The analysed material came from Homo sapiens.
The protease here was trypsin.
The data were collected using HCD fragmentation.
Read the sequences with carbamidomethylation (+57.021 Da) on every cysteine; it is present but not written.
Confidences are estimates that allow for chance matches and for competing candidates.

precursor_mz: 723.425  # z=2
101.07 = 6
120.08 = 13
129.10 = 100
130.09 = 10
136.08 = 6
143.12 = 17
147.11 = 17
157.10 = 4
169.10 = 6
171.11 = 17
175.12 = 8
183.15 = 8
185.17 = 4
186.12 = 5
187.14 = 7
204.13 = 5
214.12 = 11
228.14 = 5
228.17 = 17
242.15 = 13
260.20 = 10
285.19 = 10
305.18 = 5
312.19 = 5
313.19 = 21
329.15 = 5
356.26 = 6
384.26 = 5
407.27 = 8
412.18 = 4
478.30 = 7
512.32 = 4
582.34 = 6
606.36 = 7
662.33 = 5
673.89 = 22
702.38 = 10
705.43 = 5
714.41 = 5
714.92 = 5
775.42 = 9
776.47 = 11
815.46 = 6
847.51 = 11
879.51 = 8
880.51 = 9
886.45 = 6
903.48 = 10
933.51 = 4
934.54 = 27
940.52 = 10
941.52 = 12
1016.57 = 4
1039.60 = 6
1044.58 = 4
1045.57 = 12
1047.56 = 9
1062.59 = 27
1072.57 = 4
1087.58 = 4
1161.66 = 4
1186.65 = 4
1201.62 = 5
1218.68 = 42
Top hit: VKGVQSAAVQAFLK (confidence 0.99)
Modifications: none
Formula: C66H112N18O18
Monoisotopic mass: 1444.8402 Da
Explained intensity: 67%
Backbone bonds with an ion: 13 of 13
Protein: Protein SPT2 homolog (SPTY2D1, Q68D10)
Residues: 36-49
Protein's organism: Homo sapiens
Measured neutral mass: 1444.835 Da
Order not fixed by the main ion series: none
Annotated peaks:
mz,ion
147.11,y1
260.20,y2
407.27,y3
478.30,y4
606.36,y5
705.43,y6
776.47,y7
847.51,y8
934.54,y9
1062.59,y10
1161.66,y11
1218.68,y12
673.89,y13++
228.17,b2
285.19,b3
384.26,b4
512.32,b5
1186.65,b12
129.10,y1-H2O
130.09,y1-NH3
1044.58,y10-H2O
1045.57,y10-NH3
356.26,a4
714.92,p-NH3++
143.12,int. AV-CO
157.10,int. GV
171.11,int. AV
186.12,int. KG
228.14,int. VQ
242.15,int. AAV
101.07,immonium Q
120.08,immonium F